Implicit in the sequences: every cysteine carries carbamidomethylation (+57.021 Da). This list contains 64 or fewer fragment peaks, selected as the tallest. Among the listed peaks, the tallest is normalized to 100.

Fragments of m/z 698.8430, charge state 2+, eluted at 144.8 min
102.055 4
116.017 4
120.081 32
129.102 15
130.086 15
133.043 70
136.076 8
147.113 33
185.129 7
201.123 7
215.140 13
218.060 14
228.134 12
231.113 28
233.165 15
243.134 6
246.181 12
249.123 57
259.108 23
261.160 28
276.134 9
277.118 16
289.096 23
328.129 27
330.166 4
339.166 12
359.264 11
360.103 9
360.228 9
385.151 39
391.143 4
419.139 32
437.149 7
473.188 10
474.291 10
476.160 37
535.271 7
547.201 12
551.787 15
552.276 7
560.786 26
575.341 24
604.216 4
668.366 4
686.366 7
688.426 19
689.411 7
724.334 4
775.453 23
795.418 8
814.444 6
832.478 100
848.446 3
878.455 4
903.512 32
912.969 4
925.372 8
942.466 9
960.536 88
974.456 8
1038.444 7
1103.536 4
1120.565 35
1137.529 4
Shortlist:
1) EFCGAGSITDLVK (prob. 99%)
Mods: only the fixed ones | Formula: C60H97N15O21S | Calculated mass: 1395.6704 Da | Precursor mass error: +0.7 ppm | Stretches of unproven order: E1-F2
Peak assignments: [(102.055, "a(1)"), (120.081, "F immonium"), (129.102, "y(1)-18"), (130.086, "y(1)-17"), (133.043, "C(cam) immonium"), (147.113, "y(1)"), (201.123, "int. SI"), (215.140, "int. IT"), (218.060, "int. CG"), (246.181, "y(2)"), (249.123, "a(2)"), (259.108, "b(2)-18"), (277.118, "b(2)"), (289.096, "int. CGA"), (330.166, "int. ITD"), (359.264, "y(3)"), (419.139, "b(3)-18"), (437.149, "b(3)"), (474.291, "y(4)"), (476.160, "b(4)-18"), (547.201, "b(5)-18"), (551.787, "y(11)-18^2"), (552.276, "y(11)-17^2"), (560.786, "y(11)^2"), (575.341, "y(5)"), (604.216, "b(6)-18"), (688.426, "y(6)"), (775.453, "y(7)"), (832.478, "y(8)"), (903.512, "y(9)"), (960.536, "y(10)"), (1103.536, "y(11)-17"), (1120.565, "y(11)")]

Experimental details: Sample: Homo sapiens. The sample: material: colorectal tissue, microdissected cells (FFPE); clinical group: adenoma. Fragmented by HCD.